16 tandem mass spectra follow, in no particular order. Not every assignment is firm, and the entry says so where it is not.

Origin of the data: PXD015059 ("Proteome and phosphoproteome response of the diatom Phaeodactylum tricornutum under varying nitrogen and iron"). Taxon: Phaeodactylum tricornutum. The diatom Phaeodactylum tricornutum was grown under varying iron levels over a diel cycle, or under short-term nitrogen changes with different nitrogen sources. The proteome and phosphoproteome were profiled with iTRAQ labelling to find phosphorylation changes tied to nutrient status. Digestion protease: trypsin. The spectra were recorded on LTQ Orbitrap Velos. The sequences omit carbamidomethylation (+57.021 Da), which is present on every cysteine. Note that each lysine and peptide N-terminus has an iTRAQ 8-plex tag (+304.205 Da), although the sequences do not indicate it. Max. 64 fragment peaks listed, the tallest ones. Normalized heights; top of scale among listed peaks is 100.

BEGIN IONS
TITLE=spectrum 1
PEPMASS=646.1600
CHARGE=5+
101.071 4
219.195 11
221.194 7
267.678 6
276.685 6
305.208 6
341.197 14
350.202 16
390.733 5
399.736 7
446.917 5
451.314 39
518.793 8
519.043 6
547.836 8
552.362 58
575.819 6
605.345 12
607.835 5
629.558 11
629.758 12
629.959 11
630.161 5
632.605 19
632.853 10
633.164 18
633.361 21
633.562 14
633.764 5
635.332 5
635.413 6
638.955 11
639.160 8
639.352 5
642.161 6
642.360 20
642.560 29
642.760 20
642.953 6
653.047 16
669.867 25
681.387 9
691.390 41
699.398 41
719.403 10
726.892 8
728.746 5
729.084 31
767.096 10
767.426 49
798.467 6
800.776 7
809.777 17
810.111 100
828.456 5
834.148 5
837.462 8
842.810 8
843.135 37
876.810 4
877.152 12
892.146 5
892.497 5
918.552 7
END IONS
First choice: DKEIDEVSKDIDQVM[+15.9949]TK at M+1
Probability: 75%
Next best: DKEIDEVSKDIDQ[+0.9840]VM[+15.9949]TK, 25%
The 1 Da shift has two readings: isotope or deamidation.
Matched peaks, assuming the first:
810.111	b13+++
552.362	y2
767.426	b12+++
691.390	b10+++
699.398	y3
451.314	y1
843.135	b14+++
729.084	b11+++
642.560	prec-NH3^5
669.867	b6++
633.361	prec-CH4SO^5 13C
642.360	prec-H2O^5
642.760	prec-NH3^5 13C
633.164	prec-CH4SO^5
350.202	y3++
653.047	b9+++
341.197	y3-H2O++
633.562	prec-CH4SO^5 13C2
605.345	b5++
719.403	b7++
681.387	y3-H2O
547.836	b4++
399.736	y4++
798.467	y4
267.678	y2-H2O++
276.685	y2++
633.764	prec-CH4SO^5 13C3
892.146	b15+++
390.733	y4-H2O++
635.332	y8++
101.071	immonium Q

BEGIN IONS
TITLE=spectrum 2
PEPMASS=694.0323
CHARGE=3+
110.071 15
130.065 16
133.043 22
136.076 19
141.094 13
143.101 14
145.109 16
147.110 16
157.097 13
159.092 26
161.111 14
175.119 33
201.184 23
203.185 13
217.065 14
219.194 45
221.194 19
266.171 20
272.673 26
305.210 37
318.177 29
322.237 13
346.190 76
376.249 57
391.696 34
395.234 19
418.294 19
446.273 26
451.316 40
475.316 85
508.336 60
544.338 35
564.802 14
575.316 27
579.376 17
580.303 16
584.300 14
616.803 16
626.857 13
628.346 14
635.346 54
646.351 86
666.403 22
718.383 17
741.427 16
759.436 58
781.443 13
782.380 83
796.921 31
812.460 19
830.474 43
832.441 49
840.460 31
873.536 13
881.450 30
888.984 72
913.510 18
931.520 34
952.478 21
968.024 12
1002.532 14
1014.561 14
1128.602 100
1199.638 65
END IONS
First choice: AVCM[+15.9949]VANTT[-18.0106]AIAEALSR
Probability: 50%
Next best: AVCM[+15.9949]VANT[-18.0106]TAIAEALSR, 40%
These differ only in where the modification sits.
Matched peaks, assuming the first:
1128.602	y11
646.351	y6
475.316	b2
782.380	b4
1199.638	y12
759.436	y7
376.249	b1
635.346	b3
830.474	y8
305.210	intact tag
175.119	y1
881.450	b5
575.316	y5
446.273	y4
133.043	immonium C(cam)
952.478	b6
812.460	y8-H2O
913.510	y9
718.383	b4-CH4SO
741.427	y7-H2O
628.346	y6-H2O
564.802	y11++
1014.561	y10
1002.532	b7-CH4SO

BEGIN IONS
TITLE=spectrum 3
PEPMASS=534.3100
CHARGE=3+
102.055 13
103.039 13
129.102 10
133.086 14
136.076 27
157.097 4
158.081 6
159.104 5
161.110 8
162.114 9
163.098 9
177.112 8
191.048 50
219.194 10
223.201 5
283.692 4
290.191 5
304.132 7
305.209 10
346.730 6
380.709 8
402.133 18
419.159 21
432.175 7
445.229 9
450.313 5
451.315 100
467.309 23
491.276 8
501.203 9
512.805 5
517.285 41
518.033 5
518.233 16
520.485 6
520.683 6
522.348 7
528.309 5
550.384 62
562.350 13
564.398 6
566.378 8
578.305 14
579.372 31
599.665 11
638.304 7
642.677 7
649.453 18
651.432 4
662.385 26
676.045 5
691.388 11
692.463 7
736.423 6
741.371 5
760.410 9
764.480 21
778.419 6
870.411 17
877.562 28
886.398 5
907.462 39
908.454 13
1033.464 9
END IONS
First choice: ASDISEIQK at M+2
Probability: 99%
Next best: none
Molecular formula: C55[13C]14H119N17[15N]2O23 | Explained intensity: 29% | Order not shown by the fragments: A1-D3
Matched peaks:
451.315	y1
907.462	b6
579.372	y2
578.305	b3
102.055	immonium E
562.350	y2-NH3
691.388	b4
305.209	intact tag
760.410	b5-H2O
692.463	y3
346.730	y3++
778.419	b5
290.191	y2++

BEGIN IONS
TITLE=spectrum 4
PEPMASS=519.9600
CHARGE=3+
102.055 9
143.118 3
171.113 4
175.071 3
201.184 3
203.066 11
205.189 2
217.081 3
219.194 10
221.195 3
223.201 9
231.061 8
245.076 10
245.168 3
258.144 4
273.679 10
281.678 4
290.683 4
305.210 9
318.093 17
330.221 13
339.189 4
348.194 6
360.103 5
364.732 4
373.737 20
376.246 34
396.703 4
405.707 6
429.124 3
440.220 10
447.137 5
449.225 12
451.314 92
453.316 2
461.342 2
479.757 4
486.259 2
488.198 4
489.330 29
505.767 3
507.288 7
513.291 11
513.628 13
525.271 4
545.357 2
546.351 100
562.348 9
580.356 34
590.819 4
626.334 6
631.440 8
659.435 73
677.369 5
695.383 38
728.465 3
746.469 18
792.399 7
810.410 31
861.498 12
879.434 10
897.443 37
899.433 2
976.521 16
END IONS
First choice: ALGLSDDEK at M+2
Probability: 99%
Next best: none
Molecular formula: C53[13C]14H114N16[15N]2O23 | Explained intensity: 86% | Order not shown by the fragments: none
Matched peaks:
546.351	b3
451.314	y1
659.435	b4
695.383	y3
897.443	y5
580.356	y2
376.246	b1
810.410	y4
489.330	b2
746.469	b5
318.093	int(SDD)
976.521	b7
513.628	prec-H2O+++ 13C
449.225	y5++
861.498	b6
203.066	int(SD)
513.291	prec-H2O+++
879.434	y5-H2O
245.076	int(DE)
440.220	y5-H2O++
102.055	immonium E
562.348	y2-H2O
305.210	intact tag
631.440	a4
231.061	int(DD)
792.399	y4-H2O
348.194	y3++
405.707	y4++
677.369	y3-H2O
360.103	int(DDE)
396.703	y4-H2O++
525.271	y7-H2O++
258.144	int(GLS)
171.113	int(LG)
281.678	y2-H2O++
290.683	y2++
590.819	y8++
339.189	y3-H2O++
505.767	y6++
217.081	int(DE-CO)
143.118	int(LG-CO)
728.465	b5-H2O
175.071	int(SD-CO)
461.342	a2

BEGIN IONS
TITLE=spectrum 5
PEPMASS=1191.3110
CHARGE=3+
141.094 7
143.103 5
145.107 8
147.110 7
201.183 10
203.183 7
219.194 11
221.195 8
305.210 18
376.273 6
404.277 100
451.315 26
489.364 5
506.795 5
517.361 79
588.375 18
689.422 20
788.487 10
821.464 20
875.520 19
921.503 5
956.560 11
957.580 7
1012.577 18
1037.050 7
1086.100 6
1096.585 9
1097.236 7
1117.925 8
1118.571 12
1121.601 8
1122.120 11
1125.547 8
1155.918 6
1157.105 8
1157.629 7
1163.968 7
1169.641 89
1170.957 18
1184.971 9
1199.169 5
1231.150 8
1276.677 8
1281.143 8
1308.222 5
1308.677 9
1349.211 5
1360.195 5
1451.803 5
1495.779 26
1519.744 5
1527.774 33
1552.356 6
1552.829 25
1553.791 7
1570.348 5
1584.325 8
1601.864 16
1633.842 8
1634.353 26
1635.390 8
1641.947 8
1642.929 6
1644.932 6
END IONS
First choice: VIPNLDVFRPADAEETVAAM[+15.9949]VHSVTHK at M+1
Probability: 99%
Next best: none
Molecular formula: C144[13C]14H256N42[15N]2O47S | Explained intensity: 59% | Order not shown by the fragments: P3-D6, V7-D12, A13-E14, E15-A18, M20-V21
Matched peaks:
404.277	b1
1169.641	prec-CH4SO+++
517.361	b2
1527.774	y25++
1495.779	y25-CH4SO++
451.315	y1
689.422	y3
821.464	b12++
875.520	y5
588.375	y2
1012.577	y6
305.210	intact tag
956.560	b6
788.487	y4
1184.971	prec-H2O+++
1584.325	y26++
1121.601	b18++
1157.105	b19++
921.503	b14++
506.795	y6++
489.364	a2

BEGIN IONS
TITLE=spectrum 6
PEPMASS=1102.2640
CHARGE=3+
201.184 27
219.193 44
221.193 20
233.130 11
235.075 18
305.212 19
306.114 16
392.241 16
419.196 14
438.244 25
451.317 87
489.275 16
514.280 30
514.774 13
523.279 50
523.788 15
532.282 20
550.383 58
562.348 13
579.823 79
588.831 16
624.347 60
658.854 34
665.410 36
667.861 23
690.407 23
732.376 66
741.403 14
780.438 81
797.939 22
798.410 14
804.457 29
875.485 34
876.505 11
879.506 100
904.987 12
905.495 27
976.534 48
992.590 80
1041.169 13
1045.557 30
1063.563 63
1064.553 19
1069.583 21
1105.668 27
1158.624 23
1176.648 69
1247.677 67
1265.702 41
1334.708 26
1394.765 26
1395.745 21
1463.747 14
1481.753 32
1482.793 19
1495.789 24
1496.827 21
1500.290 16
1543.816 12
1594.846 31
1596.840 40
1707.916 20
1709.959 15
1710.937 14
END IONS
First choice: SGLQNATSIASM[+15.9949]ILTTECIIVDDVK at M+1
Probability: 99%
Next best: none
Molecular formula: C127[13C]14H243N35[15N]2O48S2 | Explained intensity: 59% | Order not shown by the fragments: G2-L3, N5-A6, T16-E17
Matched peaks:
879.506	y5
451.317	y1
780.438	y4
992.590	y6
1176.648	b9
1247.677	b10
1063.563	b8
624.347	y8-H2O++
550.383	y2
976.534	b7
1265.702	y8
1596.840	y11
665.410	y3
875.485	b6
1481.753	b12
1594.846	b13
1045.557	b8-H2O
1105.668	y7
1334.708	b11
1495.789	y10
690.407	b4
1707.916	b14
305.212	intact tag
1064.553	y16++
235.075	int(SM[+15.9949])
392.241	b1
419.196	int(IASM[+15.9949])
1463.747	b12-H2O
562.348	b3

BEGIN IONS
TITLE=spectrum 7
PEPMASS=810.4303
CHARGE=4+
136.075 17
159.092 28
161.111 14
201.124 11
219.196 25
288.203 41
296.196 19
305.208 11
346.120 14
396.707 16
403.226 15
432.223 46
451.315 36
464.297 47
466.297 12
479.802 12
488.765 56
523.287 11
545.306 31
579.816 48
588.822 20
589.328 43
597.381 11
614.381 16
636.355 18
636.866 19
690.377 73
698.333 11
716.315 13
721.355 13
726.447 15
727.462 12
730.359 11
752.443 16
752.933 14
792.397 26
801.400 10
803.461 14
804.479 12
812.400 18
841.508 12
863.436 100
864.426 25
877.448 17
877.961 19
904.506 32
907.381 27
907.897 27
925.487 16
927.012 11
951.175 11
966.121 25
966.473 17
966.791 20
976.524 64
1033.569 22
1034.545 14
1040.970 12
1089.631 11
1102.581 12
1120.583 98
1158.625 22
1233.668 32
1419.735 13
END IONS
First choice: ETADAAILSLITEDAWISETLTSVDLR at M+1
Probability: 99%
Next best: none
Molecular formula: C135[13C]7H233N34[15N]O50 | Explained intensity: 44% | Order not shown by the fragments: E1-D4, L8-A15, S23-V24, L26-R27
Matched peaks:
863.436	b6
1120.583	y10
690.377	y6
976.524	b7
589.328	y5
288.203	y2
904.506	y8
1233.668	y11
159.092	immonium W
792.397	b5
1033.569	y9
1158.625	b9-H2O
966.473	y17-NH3++
403.226	y3
803.461	y7
1419.735	y12
721.355	b4
1102.581	y10-H2O
201.124	int(LS)

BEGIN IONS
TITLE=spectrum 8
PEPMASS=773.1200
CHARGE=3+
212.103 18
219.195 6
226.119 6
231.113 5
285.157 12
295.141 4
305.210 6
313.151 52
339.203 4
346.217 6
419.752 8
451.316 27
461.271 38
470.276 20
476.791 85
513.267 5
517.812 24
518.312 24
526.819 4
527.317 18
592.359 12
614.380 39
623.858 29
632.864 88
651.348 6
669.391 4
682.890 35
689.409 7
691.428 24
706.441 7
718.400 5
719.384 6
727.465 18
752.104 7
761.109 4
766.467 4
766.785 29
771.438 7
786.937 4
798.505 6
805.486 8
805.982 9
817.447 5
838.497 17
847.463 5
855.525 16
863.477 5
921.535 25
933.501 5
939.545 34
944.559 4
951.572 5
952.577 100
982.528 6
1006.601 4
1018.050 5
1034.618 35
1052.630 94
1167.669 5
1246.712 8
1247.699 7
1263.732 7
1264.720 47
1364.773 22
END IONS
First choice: TSVVFTLPNTPGALYK at M+1
Probability: 99%
Next best: none
Molecular formula: C94[13C]14H174N24[15N]2O29 | Explained intensity: 76% | Order not shown by the fragments: T1-V3
Matched peaks:
952.577	y6
1052.630	b7
632.864	y9++
476.791	y6++
313.151	int(PNT)
1264.720	y9
614.380	y2
1034.618	b7-H2O
939.545	b6
766.785	prec-H2O+++
623.858	y9-H2O++
451.316	y1
921.535	b6-H2O
691.428	b4
518.312	y7-H2O++
1364.773	b10
212.103	int(PN)
727.465	y3
527.317	y7++
838.497	b5
855.525	y5
592.359	b3
419.752	y5-NH3++
1263.732	b9
689.409	y10++
1247.699	y9-NH3
226.119	int(PGA)
305.210	intact tag
798.505	y4
1167.669	y8
339.203	int(PGAL)
295.141	int(PNT-H2O)

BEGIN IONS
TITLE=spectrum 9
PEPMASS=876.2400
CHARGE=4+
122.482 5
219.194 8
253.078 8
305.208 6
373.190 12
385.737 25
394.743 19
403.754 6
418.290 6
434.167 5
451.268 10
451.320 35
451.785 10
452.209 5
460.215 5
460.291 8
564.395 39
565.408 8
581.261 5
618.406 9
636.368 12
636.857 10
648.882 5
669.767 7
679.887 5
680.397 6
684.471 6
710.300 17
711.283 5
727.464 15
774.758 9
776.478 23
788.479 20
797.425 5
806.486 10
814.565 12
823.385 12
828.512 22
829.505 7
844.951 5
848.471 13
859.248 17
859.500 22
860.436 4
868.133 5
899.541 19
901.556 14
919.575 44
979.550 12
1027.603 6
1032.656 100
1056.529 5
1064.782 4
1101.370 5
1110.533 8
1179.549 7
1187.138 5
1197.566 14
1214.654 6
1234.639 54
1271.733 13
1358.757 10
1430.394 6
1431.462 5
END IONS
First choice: TVITSLLPPEQEEITSVSPFQATYLK at M+2
Probability: 85%
Next best: none
Molecular formula: C146[13C]14H259N35[15N]2O49 | Explained intensity: 54% | Order not shown by the fragments: T1-I3, T4-S5, P8-V17, P19-F20
Matched peaks:
1032.656	b7
1234.639	y19++
919.575	b6
564.395	y2
451.320	y1
828.512	y4
788.479	b5-H2O
899.541	y5
710.300	int(PPEQEE)
727.464	y3
901.556	b6-H2O
1271.733	y8
636.368	y8++
806.486	b5
1358.757	y9
618.406	b3
1027.603	y6
460.215	int(SPFQ)
679.887	y9++
452.209	int(PPEQ)

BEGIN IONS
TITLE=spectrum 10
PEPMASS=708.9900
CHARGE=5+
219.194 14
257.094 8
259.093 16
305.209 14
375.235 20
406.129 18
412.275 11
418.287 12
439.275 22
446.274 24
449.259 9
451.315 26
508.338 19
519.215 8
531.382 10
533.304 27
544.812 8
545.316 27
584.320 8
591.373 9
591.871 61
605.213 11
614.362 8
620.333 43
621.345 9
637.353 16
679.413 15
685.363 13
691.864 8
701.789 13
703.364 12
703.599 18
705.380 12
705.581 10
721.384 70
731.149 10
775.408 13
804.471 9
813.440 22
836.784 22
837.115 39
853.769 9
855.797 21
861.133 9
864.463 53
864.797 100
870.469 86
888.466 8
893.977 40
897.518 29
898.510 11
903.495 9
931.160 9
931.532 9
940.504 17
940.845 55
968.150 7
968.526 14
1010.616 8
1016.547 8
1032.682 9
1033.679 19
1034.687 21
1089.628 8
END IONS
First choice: ANFIKPYNDDPFVGHLATPITSSAVTR at M+1
Probability: 90%
Next best: none
Molecular formula: C147[13C]14H251N41[15N]2O46 | Explained intensity: 46% | Order not shown by the fragments: A1-F3, I4-K5, P6-D10, P11-H15, L16-A17, P19-I20, V25-R27
Matched peaks:
870.469	b18+++
721.384	y7
591.871	b5++
940.845	b20+++ 13C
620.333	y6
893.977	b10++
837.115	b17+++ 13C
533.304	y5
446.274	y4
836.784	b17+++
375.235	y3
940.504	b20+++
637.353	b3
968.526	y24+++
305.209	intact tag
775.408	b15+++
703.364	y7-H2O
705.380	prec-NH3^5
705.581	prec-NH3^5 13C
931.532	y9

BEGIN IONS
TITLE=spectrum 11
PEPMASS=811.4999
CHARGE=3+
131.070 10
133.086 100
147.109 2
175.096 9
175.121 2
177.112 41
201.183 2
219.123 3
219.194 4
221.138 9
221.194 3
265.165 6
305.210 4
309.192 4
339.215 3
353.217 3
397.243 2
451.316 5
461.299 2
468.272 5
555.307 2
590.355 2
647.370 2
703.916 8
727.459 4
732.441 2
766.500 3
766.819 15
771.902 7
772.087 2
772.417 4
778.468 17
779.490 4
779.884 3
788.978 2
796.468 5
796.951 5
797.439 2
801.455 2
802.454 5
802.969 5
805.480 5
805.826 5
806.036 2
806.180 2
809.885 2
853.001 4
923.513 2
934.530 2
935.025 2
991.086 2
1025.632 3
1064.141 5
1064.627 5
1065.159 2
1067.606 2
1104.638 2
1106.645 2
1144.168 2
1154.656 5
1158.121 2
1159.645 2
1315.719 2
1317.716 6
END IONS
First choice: KQWQNIGQIYIK at M+1
Probability: 70%
Next best: none
Matched peaks:
703.916	b6++
805.480	prec-NH3+++
796.468	b8++
451.316	y1
305.210	intact tag
853.001	b9++
727.459	y3
1025.632	y6
935.025	b10++ 13C
991.086	b11++
590.355	b4++
732.441	b7++
647.370	b5++
934.530	b10++

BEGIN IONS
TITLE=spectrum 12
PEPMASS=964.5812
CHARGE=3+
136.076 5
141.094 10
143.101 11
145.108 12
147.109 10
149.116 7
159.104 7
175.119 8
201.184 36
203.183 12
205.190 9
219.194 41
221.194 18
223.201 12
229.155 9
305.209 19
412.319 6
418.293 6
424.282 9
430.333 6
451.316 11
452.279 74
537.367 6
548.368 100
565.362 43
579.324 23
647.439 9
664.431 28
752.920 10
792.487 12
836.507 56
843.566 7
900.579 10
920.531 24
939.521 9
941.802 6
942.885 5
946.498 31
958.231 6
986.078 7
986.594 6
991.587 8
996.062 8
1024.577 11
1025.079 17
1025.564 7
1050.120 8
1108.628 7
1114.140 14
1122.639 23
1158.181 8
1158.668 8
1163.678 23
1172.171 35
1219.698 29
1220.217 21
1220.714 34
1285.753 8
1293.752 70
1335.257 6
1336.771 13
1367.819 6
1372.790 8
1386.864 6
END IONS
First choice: FIVQQALDERPLYIGPVVPK at M+1
Probability: 99%
Next best: none
Molecular formula: C122[13C]14H220N32[15N]2O34 | Explained intensity: 57% | Order not shown by the fragments: L7-D8, E9-R10, P11-Y13, P16-V17
Matched peaks:
548.368	y2
452.279	b1
836.507	y12++
565.362	b2
1172.171	b18++
1220.714	b19++
1219.698	b8
664.431	b3
1163.678	y18++
1122.639	b17++
1220.217	y19++
1025.079	b15++ 13C
1114.140	y17++
792.487	b4
1024.577	b15++
451.316	y1
900.579	y6
752.920	b10++
939.521	b13++
424.282	a1
647.439	y3
1050.120	y16++
996.062	b14++
991.587	b6
843.566	y5
986.078	y15++
537.367	a2
1386.864	y10
958.231	prec-H2O+++
136.076	immonium Y

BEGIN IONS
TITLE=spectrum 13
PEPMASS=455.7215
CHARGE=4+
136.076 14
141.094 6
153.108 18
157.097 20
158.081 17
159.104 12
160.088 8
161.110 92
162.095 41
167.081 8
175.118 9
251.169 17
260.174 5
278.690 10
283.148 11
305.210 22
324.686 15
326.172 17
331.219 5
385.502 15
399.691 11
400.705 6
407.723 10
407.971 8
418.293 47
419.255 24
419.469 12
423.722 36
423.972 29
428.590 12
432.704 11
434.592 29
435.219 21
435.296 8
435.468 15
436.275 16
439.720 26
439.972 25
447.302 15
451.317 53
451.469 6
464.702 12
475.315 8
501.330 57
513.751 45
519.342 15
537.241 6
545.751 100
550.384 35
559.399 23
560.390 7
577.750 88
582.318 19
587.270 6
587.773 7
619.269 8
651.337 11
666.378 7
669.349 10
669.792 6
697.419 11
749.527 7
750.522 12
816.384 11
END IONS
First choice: LTM[+15.9949]PESM[+31.9898]SMERR
Probability: 50%
Next best: LTM[+15.9949]PESMSM[+31.9898]ERR, 35%
These differ only in where the modification sits.
Matched peaks, assuming the first:
577.750	y9++
501.330	b2-H2O
418.293	b1
439.720	prec-CH4SO++++
439.972	prec-CH4SO++++ 13C
305.210	intact tag
385.502	y9+++
519.342	b2
464.702	y7++
175.118	y1
666.378	b3
451.469	prec-NH3++++
331.219	y2

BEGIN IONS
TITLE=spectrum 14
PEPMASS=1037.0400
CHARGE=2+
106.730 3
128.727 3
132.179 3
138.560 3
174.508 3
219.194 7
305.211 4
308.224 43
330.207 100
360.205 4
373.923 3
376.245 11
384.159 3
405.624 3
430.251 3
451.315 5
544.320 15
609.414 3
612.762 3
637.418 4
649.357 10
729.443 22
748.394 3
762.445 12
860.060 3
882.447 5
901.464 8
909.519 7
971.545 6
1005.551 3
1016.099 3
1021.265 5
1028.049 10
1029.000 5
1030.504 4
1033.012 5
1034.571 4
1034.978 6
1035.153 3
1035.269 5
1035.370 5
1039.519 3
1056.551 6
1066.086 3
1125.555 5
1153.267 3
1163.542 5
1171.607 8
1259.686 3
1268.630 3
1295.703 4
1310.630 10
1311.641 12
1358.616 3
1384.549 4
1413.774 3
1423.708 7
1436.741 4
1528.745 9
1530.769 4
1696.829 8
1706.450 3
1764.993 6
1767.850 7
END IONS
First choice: ACIIFFDEIDAIGGAR at M+1
Probability: 85%
Next best: none
Molecular formula: C86[13C]7H146N23[15N]O27S | Explained intensity: 29% | Order not shown by the fragments: C2-I3, F6-D7, E8-D10, A11-I12, G13-R16
Matched peaks:
544.320	y6
762.445	b4
1311.641	y12 13C
376.245	b1
1028.049	prec-NH3++
649.357	b3
1310.630	y12
1528.745	b10
1696.829	y15
901.464	y9
1171.607	b7
1423.708	y13
909.519	b5
1163.542	y11
305.211	intact tag
360.205	y4

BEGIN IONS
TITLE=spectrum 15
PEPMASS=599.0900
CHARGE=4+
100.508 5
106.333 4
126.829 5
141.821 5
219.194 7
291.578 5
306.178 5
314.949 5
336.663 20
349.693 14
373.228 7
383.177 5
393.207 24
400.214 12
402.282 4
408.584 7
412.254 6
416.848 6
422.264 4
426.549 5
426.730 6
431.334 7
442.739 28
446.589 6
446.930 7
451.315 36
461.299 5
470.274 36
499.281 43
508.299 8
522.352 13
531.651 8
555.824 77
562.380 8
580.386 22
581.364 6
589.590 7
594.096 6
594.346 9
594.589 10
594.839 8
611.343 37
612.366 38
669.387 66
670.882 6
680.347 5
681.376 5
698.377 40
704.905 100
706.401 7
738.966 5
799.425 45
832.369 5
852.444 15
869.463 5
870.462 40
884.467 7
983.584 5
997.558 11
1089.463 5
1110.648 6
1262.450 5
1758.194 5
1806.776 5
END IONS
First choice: DHDLVILLNAIATSCK at M+2
Probability: 99%
Next best: none
Molecular formula: C91[13C]14H179N27[15N]2O31S | Explained intensity: 69% | Order not shown by the fragments: D1-D3
Matched peaks:
704.905	b10++
555.824	b7++
669.387	b9++
799.425	y4
499.281	b6++
870.462	y5
698.377	y3
612.366	b8++
611.343	y2
451.315	y1
442.739	b5++
393.207	b4++
336.663	b3++
852.444	y5-H2O
349.693	y3++
400.214	y4++
997.558	b6
884.467	b5
426.730	y5-H2O++
1110.648	b7
412.254	int(LLNA)
306.178	y2++

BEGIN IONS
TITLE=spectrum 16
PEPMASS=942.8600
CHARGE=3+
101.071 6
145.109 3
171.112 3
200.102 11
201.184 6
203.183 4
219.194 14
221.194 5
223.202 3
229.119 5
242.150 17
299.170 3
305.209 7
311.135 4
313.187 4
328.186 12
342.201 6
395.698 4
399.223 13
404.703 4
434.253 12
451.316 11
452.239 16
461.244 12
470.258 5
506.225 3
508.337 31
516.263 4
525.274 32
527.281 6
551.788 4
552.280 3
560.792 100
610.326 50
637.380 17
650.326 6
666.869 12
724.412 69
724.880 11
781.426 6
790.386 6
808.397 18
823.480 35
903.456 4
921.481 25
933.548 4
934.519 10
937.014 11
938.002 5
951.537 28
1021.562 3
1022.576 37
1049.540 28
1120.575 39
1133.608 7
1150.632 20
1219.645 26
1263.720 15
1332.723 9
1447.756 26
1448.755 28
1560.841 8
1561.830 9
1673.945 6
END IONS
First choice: ESEGTLQAVLDILQAQVSEGK at M+3
Probability: 99%
Next best: none
Molecular formula: C108[13C]14H207N31[15N]2O42 | Explained intensity: 63% | Order not shown by the fragments: S2-E3, G4-T5
Matched peaks:
724.412	y4
1120.575	b8
1022.576	y7
823.480	y5
508.337	y2
1049.540	b7
951.537	y6
1448.755	b11 13C
1219.645	b9
1447.756	b11
921.481	b6
1150.632	y8
808.397	b5
637.380	y3
242.150	int(LQ)
1263.720	y9
399.223	int(AVLD)
328.186	int(VLD)
434.253	b1
451.316	y1
200.102	int(QA)
934.519	y6-NH3
1332.723	b10
1560.841	b12
1133.608	y8-NH3
305.209	intact tag
342.201	int(LDI)
650.326	b3
790.386	b5-H2O
101.071	immonium Q
229.119	int(LD)
470.258	int(DILQ)
313.187	int(LQA)
171.112	int(AV)
299.170	int(QAV)